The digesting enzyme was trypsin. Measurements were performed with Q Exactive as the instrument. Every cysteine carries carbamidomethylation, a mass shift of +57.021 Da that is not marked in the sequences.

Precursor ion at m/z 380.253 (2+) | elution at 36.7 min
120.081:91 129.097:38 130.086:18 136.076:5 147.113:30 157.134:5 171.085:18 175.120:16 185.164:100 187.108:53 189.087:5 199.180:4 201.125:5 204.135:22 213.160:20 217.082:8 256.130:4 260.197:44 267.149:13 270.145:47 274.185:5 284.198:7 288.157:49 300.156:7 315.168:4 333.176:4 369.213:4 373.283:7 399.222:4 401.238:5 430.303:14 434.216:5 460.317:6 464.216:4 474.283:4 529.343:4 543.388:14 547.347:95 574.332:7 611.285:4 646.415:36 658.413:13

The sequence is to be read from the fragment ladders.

The precursor ion (m/z 380.253, charge 2+) has a neutral mass of 758.491 Da.

Start at 19.018 (water plus a proton) and follow the y series from the C-terminus:
y1 147.113: +128.095 = K
y2 260.197: +113.084 = L/I
y3 373.283: +113.086 = L/I
y4 460.317: +87.034 = S
y5 547.347: +87.030 = S
y6 646.415: +99.068 = V
The whole peptide (MH+) lies 113.08 above the last y ion, matching L/I

The matched sequence, LVSSLIK, has a theoretical mass of 758.490 Da. The mass differences alone cannot distinguish L from I.

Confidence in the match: 99%
Fragment assignments: y1-NH3+ 130.086; y1+ 147.113; a2+ 185.164; int(VS) 187.108; int(SL) 201.125; b2+ 213.160; y2+ 260.197; int(SSL-H2O) 270.145; int(SSL) 288.157; b4-H2O+ 369.213; y3+ 373.283; int(SSLI) 401.238; y4+ 460.317; y5+ 547.347; y6+ 646.415